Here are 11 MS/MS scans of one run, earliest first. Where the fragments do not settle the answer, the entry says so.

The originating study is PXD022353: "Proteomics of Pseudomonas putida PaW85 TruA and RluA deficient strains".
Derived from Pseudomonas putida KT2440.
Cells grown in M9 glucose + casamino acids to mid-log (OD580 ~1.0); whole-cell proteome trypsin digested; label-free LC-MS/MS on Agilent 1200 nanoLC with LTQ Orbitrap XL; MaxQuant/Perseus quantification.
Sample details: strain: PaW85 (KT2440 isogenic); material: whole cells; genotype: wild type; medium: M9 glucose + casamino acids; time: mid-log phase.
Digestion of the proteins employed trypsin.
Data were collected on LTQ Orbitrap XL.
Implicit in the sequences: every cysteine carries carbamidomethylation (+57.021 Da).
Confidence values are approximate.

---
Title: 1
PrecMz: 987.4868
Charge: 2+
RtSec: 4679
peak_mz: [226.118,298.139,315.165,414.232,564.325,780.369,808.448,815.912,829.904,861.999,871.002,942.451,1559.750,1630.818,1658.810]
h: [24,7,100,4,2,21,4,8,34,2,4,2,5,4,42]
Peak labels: 315.165 is y3 | 414.232 is y4 | 564.325 is b6 | 808.448 is b8 | 1559.750 is b15 | 780.369 is b15++ | 1658.810 is b16 | 829.904 is b16++ | 942.451 is b18++ | 298.139 is y3-NH3 | 226.118 is internal PQ
Match: AGKLGHMLGNEHQGEVPQA with an M+1 precursor
Assignment confidence: 0.90
Theoretical neutral mass: 1971.9585 Da
Bond coverage: 5 of 18
Order taken from the database: A1-H6, M7-L8, G9-E15, P17-Q18

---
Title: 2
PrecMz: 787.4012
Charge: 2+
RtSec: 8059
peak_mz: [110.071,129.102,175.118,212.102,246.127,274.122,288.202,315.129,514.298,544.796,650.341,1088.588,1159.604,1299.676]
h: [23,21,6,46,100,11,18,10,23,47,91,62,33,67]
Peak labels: 175.118 is y1 | 288.202 is y2 | 514.298 is y4 | 1088.588 is y8 | 544.796 is y8++ | 1299.676 is y10 | 650.341 is y10++ | 274.122 is b2 | 246.127 is a2 | 212.102 is internal PN
Match: CLPNPYWKPELR with an M+1 precursor
Assignment confidence: 0.45
Could also be: CLPNPYWKPEIR with an M+1 precursor (prob. 0.45)

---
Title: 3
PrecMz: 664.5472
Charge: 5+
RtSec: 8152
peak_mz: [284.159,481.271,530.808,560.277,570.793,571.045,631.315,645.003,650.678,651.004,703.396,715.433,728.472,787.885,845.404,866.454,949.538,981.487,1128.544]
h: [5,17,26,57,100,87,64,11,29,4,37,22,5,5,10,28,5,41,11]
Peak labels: 560.277 is y5 | 631.315 is y6 | 845.404 is y8 | 481.271 is b8++ | 530.808 is b9++
Match: IRPAHICLVPETRQELTTEGGLDVAGQEAR with an M+2 precursor
Assignment confidence: 0.60

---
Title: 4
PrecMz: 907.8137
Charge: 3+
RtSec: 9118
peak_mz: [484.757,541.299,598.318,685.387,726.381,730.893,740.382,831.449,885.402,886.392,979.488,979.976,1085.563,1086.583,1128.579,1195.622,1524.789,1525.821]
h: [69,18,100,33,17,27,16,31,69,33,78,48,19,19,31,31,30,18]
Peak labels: 1128.579 is y11 | 1524.789 is y14 | 831.449 is b7 | 484.757 is b8++ | 541.299 is b9++ | 1195.622 is b10 | 598.318 is b10++ | 730.893 is b12-H2O++
Match: RQQAIYAHLNPWIANGSIHAVTMK with an M+2 precursor
Assignment confidence: 0.60

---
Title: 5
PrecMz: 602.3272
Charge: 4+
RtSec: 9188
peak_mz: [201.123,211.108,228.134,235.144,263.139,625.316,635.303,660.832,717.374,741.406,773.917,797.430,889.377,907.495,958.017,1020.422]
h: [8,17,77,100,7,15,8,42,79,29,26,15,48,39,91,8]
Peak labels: 625.316 is y10++ | 660.832 is y11++ | 717.374 is y12++ | 773.917 is y13++ | 907.495 is y16++ | 958.017 is y17++ | 228.134 is b2 | 211.108 is b2-NH3 | 201.123 is internal VT | 235.144 is internal YV-CO | 263.139 is internal YV
Match: VQYVTGPLIIAVNKTDRMEEK with an M+2 precursor
Assignment confidence: 0.90
Theoretical neutral mass: 2403.2832 Da
Bond coverage: 7 of 20
Order taken from the database: V1-Q2, Y3-V4, G6-L8, V12-K21

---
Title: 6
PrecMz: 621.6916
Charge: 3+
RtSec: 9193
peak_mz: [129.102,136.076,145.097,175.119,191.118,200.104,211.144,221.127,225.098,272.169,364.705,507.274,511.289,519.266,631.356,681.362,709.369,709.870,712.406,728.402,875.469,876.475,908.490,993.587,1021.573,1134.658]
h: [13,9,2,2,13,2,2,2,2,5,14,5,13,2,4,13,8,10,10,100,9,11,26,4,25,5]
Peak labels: 175.119 is y1 | 631.356 is y6 | 728.402 is y7 | 364.705 is y7++ | 681.362 is b6 | 908.490 is b8 | 1021.573 is b9 | 511.289 is b9++ | 1134.658 is b10 | 211.144 is internal IP
Match: RAPQVELNLIPTAVQGR with an M+1 precursor
Assignment confidence: 0.85
Could also be: RAPQVELNLLPTAVQGR with an M+1 precursor (prob. 0.05)
Theoretical neutral mass: 1861.0534 Da
Bond coverage: 6 of 16
Order taken from the database: R1-E6, L7-N8, T12-G16

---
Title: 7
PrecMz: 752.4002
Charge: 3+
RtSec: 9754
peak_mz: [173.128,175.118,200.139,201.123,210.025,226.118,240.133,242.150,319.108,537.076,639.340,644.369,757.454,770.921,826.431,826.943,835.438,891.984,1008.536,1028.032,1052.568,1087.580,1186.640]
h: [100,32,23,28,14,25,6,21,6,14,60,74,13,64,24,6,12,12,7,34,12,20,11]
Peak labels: 175.118 is y1 | 644.369 is y6 | 757.454 is y7 | 1087.580 is y10 | 1186.640 is y11 | 770.921 is y14++ | 835.438 is y15++ | 891.984 is y16++ | 1028.032 is y19++ | 201.123 is b2 | 826.431 is y15-H2O++ | 240.133 is b3-H2O | 173.128 is a2 | 242.150 is internal LGA
Match: SLGNTIEPEKVN[Deamidated]NTLGADILR
Assignment confidence: 0.60
Could also be: SLGNTIEPEKVNN[Deamidated]TLGADILR (prob. 0.30)

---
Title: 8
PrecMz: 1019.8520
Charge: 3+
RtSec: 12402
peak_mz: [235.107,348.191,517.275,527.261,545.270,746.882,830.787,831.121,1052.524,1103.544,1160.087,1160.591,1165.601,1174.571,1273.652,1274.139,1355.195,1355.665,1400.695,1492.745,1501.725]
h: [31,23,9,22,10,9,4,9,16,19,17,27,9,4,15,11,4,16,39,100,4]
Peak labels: 1103.544 is y11 | 1174.571 is y12 | 1160.087 is y22++ | 1273.652 is y24++ | 1355.195 is y25++ | 235.107 is b2 | 348.191 is b3 | 1160.591 is y22++ iso1
Match: SFLYNIDSLVVFKQNNAGTSAGQQDIAR with an M+1 precursor
Assignment confidence: 0.55

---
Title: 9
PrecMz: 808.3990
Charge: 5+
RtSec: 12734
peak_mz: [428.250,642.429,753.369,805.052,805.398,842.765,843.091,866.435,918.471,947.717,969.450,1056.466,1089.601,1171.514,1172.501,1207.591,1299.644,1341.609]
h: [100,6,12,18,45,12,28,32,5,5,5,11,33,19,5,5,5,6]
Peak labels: 428.250 is y4 | 753.369 is y7 | 969.450 is y9 | 1056.466 is y10 | 1171.514 is y11 | 1341.609 is y13 | 805.052 is b21+++ | 842.765 is b22+++ | 866.435 is b23+++ | 918.471 is b25+++
Match: HLSEDEAQKTLDQALPFRDAFIAVGLDSSEMGHPPSK with an M+1 precursor
Assignment confidence: 0.70
Could also be: HLSEDEAQKTLDQ[Deamidated]ALPFRDAFIAVGLDSSEMGHPPSK (prob. 0.10); HLSEDEAQ[Deamidated]KTLDQALPFRDAFIAVGLDSSEMGHPPSK (prob. 0.10)

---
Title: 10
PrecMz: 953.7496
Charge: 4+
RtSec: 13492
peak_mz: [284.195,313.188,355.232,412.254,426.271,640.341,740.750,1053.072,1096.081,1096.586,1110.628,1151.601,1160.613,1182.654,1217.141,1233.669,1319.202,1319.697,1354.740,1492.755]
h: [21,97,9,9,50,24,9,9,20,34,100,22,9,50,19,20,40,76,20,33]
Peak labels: 1110.628 is y20++ | 740.750 is y20+++ | 1182.654 is y22++ | 1319.202 is y25++ | 1354.740 is y26++ | 313.188 is b3 | 412.254 is b4 | 284.195 is internal IVA | 1319.697 is y25++ iso1
Match: AQIVAEYQQAAGDTGSPEVQVALLTANINKLQGHFK with an M+2 precursor
Assignment confidence: 0.50

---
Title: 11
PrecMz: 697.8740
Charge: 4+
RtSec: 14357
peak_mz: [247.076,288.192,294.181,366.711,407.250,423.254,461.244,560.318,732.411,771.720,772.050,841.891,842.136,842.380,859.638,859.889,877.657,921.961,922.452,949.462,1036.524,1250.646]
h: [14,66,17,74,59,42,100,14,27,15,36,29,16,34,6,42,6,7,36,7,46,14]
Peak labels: 1036.524 is y8 | 1250.646 is y10 | 921.961 is y15++ | 407.250 is b3 | 732.411 is b6 | 366.711 is b6++ | 423.254 is b7++
Match: RLHPVEIVGDYEKTIYDELDLLR with an M+2 precursor
Assignment confidence: 0.90
Theoretical neutral mass: 2785.4650 Da
Bond coverage: 6 of 22
Order taken from the database: R1-H3, P4-E6, G9-K13, T14-I15, Y16-R23